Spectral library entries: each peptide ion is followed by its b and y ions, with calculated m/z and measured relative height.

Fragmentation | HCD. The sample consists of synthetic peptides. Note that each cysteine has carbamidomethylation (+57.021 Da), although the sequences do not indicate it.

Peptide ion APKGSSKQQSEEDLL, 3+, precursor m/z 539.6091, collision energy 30
132.102:49.0 y1
169.097:4.0 b2
245.186:6.0 y2
297.192:4.0 b3
354.214:2.0 b4
441.246:2.0 b5
456.749:4.0 b9(2+)
500.265:3.0 b10(2+)
528.278:2.0 b6
564.786:10.0 b11(2+)
629.307:13.0 b12(2+)
656.373:2.0 b7
686.821:100.0 b13(2+)
743.363:30.0 b14(2+)
784.431:2.0 b8
912.490:2.0 b9

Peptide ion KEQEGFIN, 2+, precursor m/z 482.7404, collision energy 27
133.061:100.0 y1
246.145:14.0 y2
258.145:3.0 b2
386.203:3.0 b3
515.246:5.0 b4
572.267:10.0 b5
719.336:67.0 b6
832.420:57.0 b7

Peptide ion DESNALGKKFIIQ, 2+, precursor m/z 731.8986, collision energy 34
147.076:55.0 y1
245.077:100.0 b2
260.160:37.0 y2
332.109:22.0 b3
446.152:18.0 b4
509.326:2.0 y9(2+)
517.189:73.0 b5
545.780:17.0 b10(2+)
566.348:2.0 y10(2+)
602.322:13.0 b11(2+)
609.864:8.0 y11(2+)
630.273:10.0 b6
648.408:7.0 y5
658.864:5.0 b12(2+)
674.385:6.0 y12(2+)
776.503:3.0 y6
815.389:3.0 b8
833.524:17.0 y7
943.484:11.0 b9
946.608:7.0 y8
1017.646:6.0 y9
1090.553:16.0 b10
1131.688:2.0 y10
1203.637:16.0 b11

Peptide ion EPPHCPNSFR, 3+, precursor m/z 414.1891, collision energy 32
175.119:44.0 y1
205.113:2.0 y3(2+)
227.103:3.0 b2
310.661:12.0 y5(2+)
322.187:28.0 y2
390.677:6.0 y6(2+)
409.219:95.0 y3
459.206:46.0 y7(2+)
507.732:32.0 y8(2+)
523.262:45.0 y4
556.259:2.0 y9(2+)
620.315:100.0 y5
718.298:2.0 b6
780.346:74.0 y6
917.405:9.0 y7

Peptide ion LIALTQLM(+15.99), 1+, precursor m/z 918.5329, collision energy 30
166.053:35.0 y1
227.175:42.0 b2
279.137:91.0 y2
298.213:100.0 b3
407.196:25.0 y3
411.297:22.0 b4
508.244:35.0 y4
512.344:17.0 b5
621.328:8.0 y5
640.403:28.0 b6
692.365:5.0 y6
753.487:9.0 b7

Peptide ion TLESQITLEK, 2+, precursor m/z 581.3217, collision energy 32
147.113:9.0 y1
215.139:75.0 b2
276.155:12.0 y2
344.182:12.0 b3
389.239:18.0 y3
431.214:2.0 b4
490.287:44.0 y4
559.272:8.0 b5
603.371:21.0 y5
672.356:7.0 b6
731.430:8.0 y6
818.462:54.0 y7
947.504:100.0 y8
1060.589:4.0 y9

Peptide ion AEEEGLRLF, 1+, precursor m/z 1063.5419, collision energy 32
201.087:12.0 b2
330.130:13.0 b3
435.271:14.0 y3
459.172:12.0 b4
516.194:10.0 b5
605.377:94.0 y5
629.278:15.0 b6
734.420:63.0 y6
785.379:100.0 b7
863.462:100.0 y7
898.463:33.0 b8

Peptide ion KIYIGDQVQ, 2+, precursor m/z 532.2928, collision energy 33
147.076:100.0 y1
242.186:8.0 b2
246.145:21.0 y2
405.250:10.0 b3
518.334:16.0 b4
575.355:6.0 b5
659.336:3.0 y6
690.382:19.0 b6
818.441:38.0 b7
917.509:14.0 b8

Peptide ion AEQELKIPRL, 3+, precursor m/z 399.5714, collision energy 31
132.102:2.0 y1
201.087:15.0 b2
288.203:3.0 y2
313.721:8.0 y5(2+)
329.146:4.0 b3
370.263:5.0 y6(2+)
385.256:100.0 y3
434.784:4.0 y7(2+)
458.188:5.0 b4
498.340:52.0 y4
498.814:5.0 y8(2+)
563.335:11.0 y9(2+)
571.272:2.0 b5
626.435:53.0 y5
739.519:34.0 y6
868.561:23.0 y7

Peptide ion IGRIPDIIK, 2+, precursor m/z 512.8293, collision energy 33
147.113:47.0 y1
260.197:16.0 y2
326.692:12.0 b6(2+)
327.214:5.0 b3
373.281:10.0 y3
383.235:5.0 b7(2+)
440.298:4.0 b4
456.287:2.0 y8(2+)
585.361:3.0 y5
652.378:100.0 b6
698.445:2.0 y6
765.462:73.0 b7
878.546:27.0 b8
911.567:2.0 y8